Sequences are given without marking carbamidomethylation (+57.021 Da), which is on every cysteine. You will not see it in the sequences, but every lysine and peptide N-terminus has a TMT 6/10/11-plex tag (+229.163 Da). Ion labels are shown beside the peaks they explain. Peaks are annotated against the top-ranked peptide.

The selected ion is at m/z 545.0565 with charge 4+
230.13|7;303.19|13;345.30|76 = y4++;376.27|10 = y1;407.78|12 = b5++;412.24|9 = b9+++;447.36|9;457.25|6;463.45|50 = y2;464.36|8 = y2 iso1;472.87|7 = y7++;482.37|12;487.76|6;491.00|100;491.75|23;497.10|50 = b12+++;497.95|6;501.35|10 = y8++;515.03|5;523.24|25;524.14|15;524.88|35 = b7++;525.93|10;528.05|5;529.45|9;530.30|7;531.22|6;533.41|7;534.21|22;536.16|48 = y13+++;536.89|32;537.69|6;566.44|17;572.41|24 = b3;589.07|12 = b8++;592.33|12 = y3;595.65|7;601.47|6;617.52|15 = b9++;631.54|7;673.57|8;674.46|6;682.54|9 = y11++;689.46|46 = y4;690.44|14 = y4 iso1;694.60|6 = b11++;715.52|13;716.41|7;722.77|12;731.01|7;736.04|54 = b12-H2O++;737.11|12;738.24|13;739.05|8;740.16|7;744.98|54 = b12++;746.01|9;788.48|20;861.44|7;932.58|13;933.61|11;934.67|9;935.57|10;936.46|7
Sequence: RVSLEPHQGPGTPESK
Estimated confidence: 99%
Modified residues: only the fixed ones
Calculated monoisotopic mass: 2176.2006 Da
Cleavages seen: 10 of 15
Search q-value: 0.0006
Neutral mass: 2176.197 Da
Order not fixed by the main ion series: R1-S3, L4-E5, P6-H7, P10-G11

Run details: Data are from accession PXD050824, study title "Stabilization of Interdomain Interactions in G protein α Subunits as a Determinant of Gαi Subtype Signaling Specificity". The analysed material came from Homo sapiens. Digestion enzyme: trypsin. Acquisition: CID on Orbitrap Fusion. Low-resolution MS/MS; allow 0.5 m/z on fragment masses.